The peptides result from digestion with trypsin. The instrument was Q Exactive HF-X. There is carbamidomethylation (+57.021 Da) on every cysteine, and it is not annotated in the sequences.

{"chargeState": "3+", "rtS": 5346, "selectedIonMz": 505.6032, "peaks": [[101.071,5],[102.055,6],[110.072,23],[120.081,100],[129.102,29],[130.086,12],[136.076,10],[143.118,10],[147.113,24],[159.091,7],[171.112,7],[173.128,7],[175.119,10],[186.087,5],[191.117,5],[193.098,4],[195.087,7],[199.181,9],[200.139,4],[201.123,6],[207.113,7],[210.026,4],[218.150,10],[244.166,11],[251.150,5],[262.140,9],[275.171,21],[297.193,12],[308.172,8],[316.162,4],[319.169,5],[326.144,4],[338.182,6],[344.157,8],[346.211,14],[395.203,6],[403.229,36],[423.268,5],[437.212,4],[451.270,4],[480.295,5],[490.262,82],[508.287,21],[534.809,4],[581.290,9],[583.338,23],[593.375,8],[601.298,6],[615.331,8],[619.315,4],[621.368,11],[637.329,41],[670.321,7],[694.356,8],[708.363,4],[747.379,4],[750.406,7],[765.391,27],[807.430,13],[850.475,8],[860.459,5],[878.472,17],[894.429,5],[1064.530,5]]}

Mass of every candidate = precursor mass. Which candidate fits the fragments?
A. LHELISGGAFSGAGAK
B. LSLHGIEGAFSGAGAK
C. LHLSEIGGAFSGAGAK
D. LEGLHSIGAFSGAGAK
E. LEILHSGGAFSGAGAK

B, LSLHGIEGAFSGAGAK.

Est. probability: 0.99
Fragment ions: imm E = 102.055 | imm H = 110.072 | imm F = 120.081 | y1-H2O = 129.102 | y1-NH3 = 130.086 | GI-CO internal = 143.118 | y1 = 147.113 | GI internal = 171.112 | a2 = 173.128 | GAG internal = 186.087 | HG internal = 195.087 | y2-H2O = 200.139 | b2 = 201.123 | y2 = 218.150 | LH internal = 251.150 | y3 = 275.171 | LHG internal = 308.172 | y7++ = 319.169 | SLH internal = 338.182 | y4 = 346.211 | SLHG internal = 395.203 | y5 = 403.229 | a4 = 423.268 | HGIE internal = 437.212 | b4 = 451.270 | a5 = 480.295 | y6 = 490.262 | b5 = 508.287 | a6 = 593.375 | y13++ = 601.298 | y7-H2O = 619.315 | b6 = 621.368 | y7 = 637.329 | y8 = 708.363 | y9-H2O = 747.379 | b7 = 750.406 | y9 = 765.391 | b8 = 807.430 | a9 = 850.475 | b9-H2O = 860.459 | b9 = 878.472 | y10 = 894.429 | y12 = 1064.530